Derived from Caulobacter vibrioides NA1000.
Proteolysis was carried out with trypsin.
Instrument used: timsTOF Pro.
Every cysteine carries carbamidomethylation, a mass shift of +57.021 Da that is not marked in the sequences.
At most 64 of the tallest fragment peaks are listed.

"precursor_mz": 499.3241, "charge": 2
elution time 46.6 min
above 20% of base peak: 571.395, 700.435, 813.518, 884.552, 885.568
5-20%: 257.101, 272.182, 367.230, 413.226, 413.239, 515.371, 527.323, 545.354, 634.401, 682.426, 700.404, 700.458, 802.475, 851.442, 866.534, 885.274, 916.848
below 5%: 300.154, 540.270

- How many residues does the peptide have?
  Residues: 9.

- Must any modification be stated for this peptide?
  Modifications to report: none.

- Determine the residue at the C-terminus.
  Arginine (R).

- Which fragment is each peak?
  y5+ at 571.395; y6+ +E at 700.435; y7+ +L at 813.518; y8+ +A at 884.552; y6-H2O+ at 682.426; y8-H2O+ at 866.534; int(LEG) at 300.154; int(LEGL) at 413.239

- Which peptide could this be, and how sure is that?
  LALEGLIIR 99%

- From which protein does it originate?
  GntR-family transcriptional regulator (CCNA_02744, A0A0H3CAL5), residues 78 to 86.